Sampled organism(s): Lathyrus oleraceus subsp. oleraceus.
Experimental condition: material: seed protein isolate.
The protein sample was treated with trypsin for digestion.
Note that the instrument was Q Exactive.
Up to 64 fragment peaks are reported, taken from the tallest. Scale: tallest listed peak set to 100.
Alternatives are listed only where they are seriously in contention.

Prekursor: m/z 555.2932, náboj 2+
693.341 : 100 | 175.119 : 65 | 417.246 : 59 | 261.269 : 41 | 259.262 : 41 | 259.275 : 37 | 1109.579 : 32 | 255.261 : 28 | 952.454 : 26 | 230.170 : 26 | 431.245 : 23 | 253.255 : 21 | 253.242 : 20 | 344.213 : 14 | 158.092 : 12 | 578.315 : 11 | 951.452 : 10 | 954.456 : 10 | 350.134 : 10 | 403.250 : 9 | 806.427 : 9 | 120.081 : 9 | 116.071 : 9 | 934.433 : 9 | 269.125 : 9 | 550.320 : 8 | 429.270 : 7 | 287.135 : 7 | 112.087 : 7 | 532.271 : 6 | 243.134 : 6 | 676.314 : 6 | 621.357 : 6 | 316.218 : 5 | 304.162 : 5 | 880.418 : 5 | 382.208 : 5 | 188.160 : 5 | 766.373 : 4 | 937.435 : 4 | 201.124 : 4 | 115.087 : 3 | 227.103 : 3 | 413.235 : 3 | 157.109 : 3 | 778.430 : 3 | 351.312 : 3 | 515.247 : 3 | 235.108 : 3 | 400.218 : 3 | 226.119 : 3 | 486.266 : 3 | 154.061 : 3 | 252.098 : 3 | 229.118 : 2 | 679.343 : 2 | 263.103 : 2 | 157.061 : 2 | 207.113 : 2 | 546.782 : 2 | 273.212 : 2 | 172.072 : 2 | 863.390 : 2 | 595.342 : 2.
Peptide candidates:
* [TMT6plex]-NSFN[Deamidated]LER - possible
* [TMT6plex]-NSFN[Deamidated]IER - possible
These differ only by I and L, which have the same mass.
Measured neutral mass: 1108.572 Da
Assigned peaks, taking the likeliest candidate:
ion	m/z
y1	175.119
y2	304.162
y3	417.246
y4	532.271
y5	679.343
y6	766.373
b1	344.213
b2	431.245
b3	578.315
b4	693.341
b5	806.427
y1-H2O	157.109
y1-NH3	158.092
y2-NH3	287.135
y3-NH3	400.218
y4-NH3	515.247
b2-H2O	413.235
b4-NH3	676.314
a1	316.218
a2	403.250
a3	550.320
a5	778.430
parent-NH3++	546.782
parent	1109.579
internal N[Deamidated]L-CO	201.124
internal SF-CO	207.113
internal N[Deamidated]L	229.118
internal SF	235.108
internal LE	243.134
internal FN[Deamidated]	263.103
internal SFN[Deamidated]	350.134
imm(R-NH3)	112.087
imm(F)	120.081
cleaved tag	230.170